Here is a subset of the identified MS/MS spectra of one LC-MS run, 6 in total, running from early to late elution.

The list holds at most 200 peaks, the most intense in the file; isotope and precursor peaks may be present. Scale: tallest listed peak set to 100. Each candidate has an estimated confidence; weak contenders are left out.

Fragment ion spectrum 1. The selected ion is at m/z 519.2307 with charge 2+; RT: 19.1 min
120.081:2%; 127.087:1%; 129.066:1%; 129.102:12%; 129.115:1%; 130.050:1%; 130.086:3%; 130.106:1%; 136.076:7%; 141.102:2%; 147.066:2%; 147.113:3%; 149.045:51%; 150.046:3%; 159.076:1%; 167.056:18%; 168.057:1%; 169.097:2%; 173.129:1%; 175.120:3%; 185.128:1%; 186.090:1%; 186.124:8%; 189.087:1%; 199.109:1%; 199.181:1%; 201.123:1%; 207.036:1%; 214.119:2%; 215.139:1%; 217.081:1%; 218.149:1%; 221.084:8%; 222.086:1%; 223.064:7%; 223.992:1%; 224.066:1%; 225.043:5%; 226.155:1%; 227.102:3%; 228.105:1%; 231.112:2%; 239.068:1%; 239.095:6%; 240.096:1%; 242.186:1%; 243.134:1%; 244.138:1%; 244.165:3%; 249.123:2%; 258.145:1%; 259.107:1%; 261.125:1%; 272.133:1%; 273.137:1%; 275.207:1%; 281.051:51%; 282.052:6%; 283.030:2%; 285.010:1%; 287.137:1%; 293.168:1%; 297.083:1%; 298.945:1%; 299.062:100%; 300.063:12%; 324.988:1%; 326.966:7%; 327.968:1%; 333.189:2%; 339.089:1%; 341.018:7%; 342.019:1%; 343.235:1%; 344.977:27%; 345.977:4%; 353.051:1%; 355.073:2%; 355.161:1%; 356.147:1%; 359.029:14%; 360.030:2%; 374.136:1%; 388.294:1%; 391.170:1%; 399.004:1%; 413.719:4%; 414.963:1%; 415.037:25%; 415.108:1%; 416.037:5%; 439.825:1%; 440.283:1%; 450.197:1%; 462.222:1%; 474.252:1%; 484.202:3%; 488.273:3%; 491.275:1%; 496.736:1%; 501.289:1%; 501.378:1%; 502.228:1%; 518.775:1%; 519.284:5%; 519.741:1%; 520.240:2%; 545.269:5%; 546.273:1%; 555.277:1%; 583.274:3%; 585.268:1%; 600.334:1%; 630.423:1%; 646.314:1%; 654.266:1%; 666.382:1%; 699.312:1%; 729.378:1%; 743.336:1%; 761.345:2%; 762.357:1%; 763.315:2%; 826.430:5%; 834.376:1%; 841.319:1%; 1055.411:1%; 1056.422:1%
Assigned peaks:
F immonium	120.081
R immonium	129.115
y1	175.120
a2	249.123
b2-H2O	259.107
y5 2+	273.137
y3	333.189
b3-H2O	374.136
y5	545.269
y5 isotope	546.273
y6	646.314
y7-H2O	743.336
y7	761.345
Interpretation: EFDTPDSAR
Confidence: probable
Calculated mass: 1036.4462 Da
Error: +0.7 ppm
From protein: Probable nucleolar protein 5-2 (NOP5-2, Q9MAB3)
Position in protein: 32-40
Taxon: Arabidopsis thaliana
Neutral mass: 1036.447 Da

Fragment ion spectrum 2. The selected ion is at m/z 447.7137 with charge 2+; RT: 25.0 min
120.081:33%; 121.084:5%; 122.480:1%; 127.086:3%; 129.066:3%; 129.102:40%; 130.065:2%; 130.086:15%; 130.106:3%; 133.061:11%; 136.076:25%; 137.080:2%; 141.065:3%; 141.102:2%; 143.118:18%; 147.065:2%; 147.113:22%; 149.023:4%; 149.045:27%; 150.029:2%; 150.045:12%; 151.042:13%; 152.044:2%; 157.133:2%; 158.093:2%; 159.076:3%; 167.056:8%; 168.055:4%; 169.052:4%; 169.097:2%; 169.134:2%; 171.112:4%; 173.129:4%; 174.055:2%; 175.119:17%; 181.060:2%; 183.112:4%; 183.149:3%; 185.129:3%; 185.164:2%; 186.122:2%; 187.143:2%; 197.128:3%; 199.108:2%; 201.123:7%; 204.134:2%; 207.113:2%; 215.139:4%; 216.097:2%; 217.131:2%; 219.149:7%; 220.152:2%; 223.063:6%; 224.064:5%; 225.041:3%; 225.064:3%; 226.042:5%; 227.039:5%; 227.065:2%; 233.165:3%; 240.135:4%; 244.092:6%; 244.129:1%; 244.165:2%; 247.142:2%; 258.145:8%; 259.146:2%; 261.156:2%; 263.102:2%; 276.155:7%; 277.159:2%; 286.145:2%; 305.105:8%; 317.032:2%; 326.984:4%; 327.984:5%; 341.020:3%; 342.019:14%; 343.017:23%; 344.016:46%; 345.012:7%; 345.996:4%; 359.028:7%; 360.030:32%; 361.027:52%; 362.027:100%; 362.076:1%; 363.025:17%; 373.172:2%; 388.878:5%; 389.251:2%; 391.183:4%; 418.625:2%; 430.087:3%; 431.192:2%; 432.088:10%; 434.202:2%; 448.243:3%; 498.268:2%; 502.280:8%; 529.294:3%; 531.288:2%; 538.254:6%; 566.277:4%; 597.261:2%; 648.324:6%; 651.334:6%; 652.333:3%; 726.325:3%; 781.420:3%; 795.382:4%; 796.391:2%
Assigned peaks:
F immonium	120.081
F immonium isotope	121.084
y1-H2O	129.102
y1-NH3	130.086
y1-H2O isotope	130.106
y1	147.113
a2	216.097
b2-NH3	227.065
b2	244.092
y2-H2O	258.145
y2-H2O isotope	259.146
y2	276.155
y2 isotope	277.159
y3-H2O	373.172
y3	391.183
y4	538.254
y5	651.334
y5 isotope	652.333
Interpretation: DQLFDEK
Confidence: probable
Calculated mass: 893.4131 Da
Error: -0.2 ppm
Neutral mass: 893.413 Da

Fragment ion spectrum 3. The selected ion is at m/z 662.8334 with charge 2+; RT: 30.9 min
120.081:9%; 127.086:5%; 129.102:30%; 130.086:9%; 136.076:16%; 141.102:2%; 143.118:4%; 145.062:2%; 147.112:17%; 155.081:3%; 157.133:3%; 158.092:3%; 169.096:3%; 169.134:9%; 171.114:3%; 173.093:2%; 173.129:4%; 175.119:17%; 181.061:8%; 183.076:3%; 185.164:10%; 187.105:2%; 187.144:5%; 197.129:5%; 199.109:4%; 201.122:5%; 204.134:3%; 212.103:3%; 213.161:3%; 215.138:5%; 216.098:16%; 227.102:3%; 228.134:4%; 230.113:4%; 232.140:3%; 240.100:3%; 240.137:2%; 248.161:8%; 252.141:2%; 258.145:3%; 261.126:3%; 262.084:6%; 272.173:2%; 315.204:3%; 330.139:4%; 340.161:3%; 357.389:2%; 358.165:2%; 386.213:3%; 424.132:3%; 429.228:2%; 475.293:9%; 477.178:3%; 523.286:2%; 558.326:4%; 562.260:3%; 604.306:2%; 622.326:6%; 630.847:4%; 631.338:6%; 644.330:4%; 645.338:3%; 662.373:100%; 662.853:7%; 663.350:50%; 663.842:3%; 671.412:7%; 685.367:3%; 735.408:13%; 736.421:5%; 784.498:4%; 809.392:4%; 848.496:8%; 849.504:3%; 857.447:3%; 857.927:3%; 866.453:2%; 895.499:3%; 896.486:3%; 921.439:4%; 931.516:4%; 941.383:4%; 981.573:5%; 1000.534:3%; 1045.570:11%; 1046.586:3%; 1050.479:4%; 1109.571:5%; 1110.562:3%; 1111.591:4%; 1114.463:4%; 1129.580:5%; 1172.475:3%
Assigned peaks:
y1-H2O	129.102
y1-NH3	130.086
y1	147.112
b2	216.098
internal-GGL	228.134
y2	248.161
internal-M[Oxidation]GG	262.084
b3	330.139
y5	475.293
b4	477.178
y6-CH4SO	558.326
y6-H2O	604.306
y6	622.326
y7-CH4SO	671.412
y7	735.408
y8-CH4SO	784.498
y8	848.496
y8 isotope	849.504
y10-CH4SO	1045.570
y10	1109.571
Interpretation: SQNM[Oxidation]ILM[Oxidation]GGLTK
Confidence: confident
Calculated mass: 1323.6527 Da
Error: -0.3 ppm
From protein: NAD(P)H-quinone oxidoreductase subunit 5, chloroplastic (ndhF, P56752)
Position in protein: 378-389
Taxon: Arabidopsis thaliana
Neutral mass: 1323.652 Da

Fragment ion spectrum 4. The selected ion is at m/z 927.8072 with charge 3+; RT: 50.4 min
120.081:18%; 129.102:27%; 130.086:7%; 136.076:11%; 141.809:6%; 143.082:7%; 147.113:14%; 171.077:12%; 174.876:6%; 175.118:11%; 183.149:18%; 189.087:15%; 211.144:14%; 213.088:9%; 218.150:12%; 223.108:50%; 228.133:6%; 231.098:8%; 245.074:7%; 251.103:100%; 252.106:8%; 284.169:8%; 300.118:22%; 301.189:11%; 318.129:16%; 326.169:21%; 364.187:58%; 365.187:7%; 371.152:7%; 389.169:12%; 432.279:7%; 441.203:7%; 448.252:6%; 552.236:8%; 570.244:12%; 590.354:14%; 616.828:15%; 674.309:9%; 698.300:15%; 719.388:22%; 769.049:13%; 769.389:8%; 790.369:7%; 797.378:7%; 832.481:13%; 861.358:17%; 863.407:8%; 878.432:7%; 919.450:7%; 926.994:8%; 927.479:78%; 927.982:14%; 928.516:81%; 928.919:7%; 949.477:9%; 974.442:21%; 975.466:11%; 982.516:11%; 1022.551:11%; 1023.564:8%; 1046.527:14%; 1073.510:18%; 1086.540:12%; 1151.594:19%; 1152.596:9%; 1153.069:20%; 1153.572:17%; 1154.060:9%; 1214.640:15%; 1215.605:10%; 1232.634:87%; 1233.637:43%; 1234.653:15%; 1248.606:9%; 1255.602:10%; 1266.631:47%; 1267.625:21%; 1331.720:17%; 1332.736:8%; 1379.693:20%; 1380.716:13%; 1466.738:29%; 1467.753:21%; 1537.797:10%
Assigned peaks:
y1-H2O	129.102
y1-NH3	130.086
Y immonium	136.076
y1	147.113
a2	223.108
b2	251.103
b2 isotope	252.106
y2	284.169
internal-PLD	326.169
b3	364.187
b3 isotope	365.187
internal-PLDDE	570.244
y11 2+	616.828
internal-PLDDEQ	698.300
y20 2+	1153.069
y20 2+ isotope	1153.572
y11-H2O	1214.640
y11-NH3	1215.605
y11	1232.634
y11 isotope	1233.637
y12	1331.720
Interpretation: SYILPLDDEQYLVPHTSLVQDAHK
Confidence: probable
Calculated mass: 2780.4021 Da
Error: -0.8 ppm
Neutral mass: 2780.400 Da

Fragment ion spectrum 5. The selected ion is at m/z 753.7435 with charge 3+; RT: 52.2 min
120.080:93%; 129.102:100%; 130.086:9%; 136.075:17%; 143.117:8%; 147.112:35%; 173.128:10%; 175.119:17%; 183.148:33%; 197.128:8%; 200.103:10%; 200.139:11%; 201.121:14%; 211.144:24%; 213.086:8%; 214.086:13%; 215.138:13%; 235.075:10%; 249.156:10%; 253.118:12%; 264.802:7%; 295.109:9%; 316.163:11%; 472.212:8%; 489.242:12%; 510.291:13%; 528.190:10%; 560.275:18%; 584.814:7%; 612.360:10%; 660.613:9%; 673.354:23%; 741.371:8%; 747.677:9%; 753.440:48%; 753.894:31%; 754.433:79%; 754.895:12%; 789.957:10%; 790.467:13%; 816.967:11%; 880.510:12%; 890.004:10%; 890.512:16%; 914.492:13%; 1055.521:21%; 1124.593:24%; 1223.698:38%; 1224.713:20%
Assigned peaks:
F immonium	120.080
y1-H2O	129.102
y1-NH3	130.086
y1	147.112
internal-AGA	200.103
b3-H2O	316.163
y4-NH3	472.212
y4	489.242
y5	560.275
y11 2+	612.360
y6	673.354
y15 2+	789.957
y16-NH3 2+	816.967
y17 2+	890.004
y17 2+ isotope	890.512
y8	914.492
y11	1223.698
Interpretation: VSFM[Oxidation]EAGAVKPLVQLLANNNK
Confidence: probable
Calculated mass: 2258.2093 Da
Error: -0.3 ppm
Neutral mass: 2258.209 Da

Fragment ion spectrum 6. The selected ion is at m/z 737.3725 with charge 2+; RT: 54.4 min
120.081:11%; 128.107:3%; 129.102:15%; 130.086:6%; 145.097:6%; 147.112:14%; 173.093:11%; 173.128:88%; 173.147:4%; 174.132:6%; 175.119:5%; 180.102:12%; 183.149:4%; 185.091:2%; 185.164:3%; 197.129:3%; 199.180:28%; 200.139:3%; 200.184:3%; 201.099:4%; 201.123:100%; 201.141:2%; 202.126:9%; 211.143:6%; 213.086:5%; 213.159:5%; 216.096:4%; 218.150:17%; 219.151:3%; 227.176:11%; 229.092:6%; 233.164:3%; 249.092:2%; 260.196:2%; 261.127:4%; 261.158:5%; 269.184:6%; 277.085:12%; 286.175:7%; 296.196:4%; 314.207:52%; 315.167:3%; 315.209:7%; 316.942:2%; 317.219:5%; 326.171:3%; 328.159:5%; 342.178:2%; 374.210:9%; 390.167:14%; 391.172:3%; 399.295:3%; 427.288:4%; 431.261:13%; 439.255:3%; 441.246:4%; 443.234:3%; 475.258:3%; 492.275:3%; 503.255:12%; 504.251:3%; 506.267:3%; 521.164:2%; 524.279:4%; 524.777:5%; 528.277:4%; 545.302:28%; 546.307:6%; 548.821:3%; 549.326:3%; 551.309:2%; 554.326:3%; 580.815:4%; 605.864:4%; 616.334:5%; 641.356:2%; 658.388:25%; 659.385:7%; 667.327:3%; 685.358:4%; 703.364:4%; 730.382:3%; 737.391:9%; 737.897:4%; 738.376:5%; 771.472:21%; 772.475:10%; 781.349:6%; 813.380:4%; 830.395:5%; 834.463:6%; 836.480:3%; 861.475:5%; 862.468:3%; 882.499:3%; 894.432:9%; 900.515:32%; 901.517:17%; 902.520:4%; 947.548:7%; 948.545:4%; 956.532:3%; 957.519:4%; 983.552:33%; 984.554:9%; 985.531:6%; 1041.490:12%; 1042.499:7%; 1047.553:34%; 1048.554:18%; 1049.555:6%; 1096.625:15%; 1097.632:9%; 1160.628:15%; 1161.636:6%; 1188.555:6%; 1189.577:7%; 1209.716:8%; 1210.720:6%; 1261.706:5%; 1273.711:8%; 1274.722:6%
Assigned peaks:
F immonium	120.081
a2	145.097
b2	173.093
y1	175.119
b3	286.175
y6	781.349
y7	894.432
y8	1041.490
y8 isotope	1042.499
y9	1188.555
Interpretation: TALFFLNSFEER
Confidence: probable
Calculated mass: 1472.7300 Da
Error: +0.3 ppm
Neutral mass: 1472.730 Da
Likely also present: TVLIM[Oxidation]ELINNVAK, charge 2, m/z 737.42; its peaks: y1 147.112, b2 201.123, y2 218.150, b3 314.207, y3 317.219, b4 427.288, y4 431.261, y5 545.302, y6 658.388, y7 771.472, y8 900.515, y9 1047.553, y10 1160.628, y11 1273.711

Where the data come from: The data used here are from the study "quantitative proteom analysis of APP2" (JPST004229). The analysed material came from Arabidopsis thaliana. The study examines how Rubisco large subunit (RbcL) in Arabidopsis is processed at its N-terminus by chloroplast aminopeptidases (MetAP1C, AMPP2) and the acetyltransferase GNAT7. It asks how disrupting this pathway affects Rubisco assembly, stimulation and stability. This dataset is a quantitative proteome analysis related to AMPP2. The protease used was trypsin. Acquired on Orbitrap Exploris 480 with HCD.